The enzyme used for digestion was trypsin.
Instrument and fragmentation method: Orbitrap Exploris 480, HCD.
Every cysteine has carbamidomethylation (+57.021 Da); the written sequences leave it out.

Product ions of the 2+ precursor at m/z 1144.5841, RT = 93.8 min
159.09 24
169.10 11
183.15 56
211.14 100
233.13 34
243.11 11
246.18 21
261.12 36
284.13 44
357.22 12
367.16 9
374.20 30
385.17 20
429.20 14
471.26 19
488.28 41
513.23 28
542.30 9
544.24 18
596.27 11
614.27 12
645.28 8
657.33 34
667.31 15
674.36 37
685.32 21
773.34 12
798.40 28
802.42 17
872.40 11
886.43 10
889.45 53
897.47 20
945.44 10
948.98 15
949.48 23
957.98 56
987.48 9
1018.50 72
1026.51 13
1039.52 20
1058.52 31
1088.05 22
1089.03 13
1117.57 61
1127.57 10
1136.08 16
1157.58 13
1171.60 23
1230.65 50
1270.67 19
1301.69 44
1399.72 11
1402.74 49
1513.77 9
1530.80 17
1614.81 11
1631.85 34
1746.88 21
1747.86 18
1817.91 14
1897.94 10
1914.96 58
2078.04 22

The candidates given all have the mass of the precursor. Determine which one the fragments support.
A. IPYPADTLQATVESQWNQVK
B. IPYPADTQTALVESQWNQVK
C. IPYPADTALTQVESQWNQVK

Answer: B (IPYPADTQTALVESQWNQVK). The number of matched b and y ions is 24 for A, 30 for B and 24 for C.

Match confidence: 0.99
Assignments: 159.09 is immonium W; 169.10 is PA internal; 183.15 is a2+; 211.14 is b2+; 233.13 is PY-CO internal; 243.11 is NQ internal; 246.18 is y2+; 261.12 is PY internal; 284.13 is PAD internal; 357.22 is y3-NH3+; 385.17 is PADT internal; 471.26 is b4+; 488.28 is y4+; 513.23 is PADTQ internal; 542.30 is b5+; 544.24 is PYPAD internal; 657.33 is b6+; 674.36 is y5+; 802.42 is y6+; 886.43 is b8+; 889.45 is y7+; 948.98 is y17-H2O++; 949.48 is y17-NH3++; 957.98 is y17++; 987.48 is b9+; 1018.50 is y8+; 1039.52 is y18++; 1058.52 is b10+; 1088.05 is y19++; 1117.57 is y9+; 1136.08 is precursor-NH3++; 1171.60 is b11+; 1230.65 is y10+; 1270.67 is b12+; 1301.69 is y11+; 1399.72 is b13+; 1402.74 is y12+; 1513.77 is y13-NH3+; 1530.80 is y13+; 1614.81 is b15+; 1631.85 is y14+; 1746.88 is y15+; 1817.91 is y16+; 1897.94 is y17-NH3+; 1914.96 is y17+; 2078.04 is y18+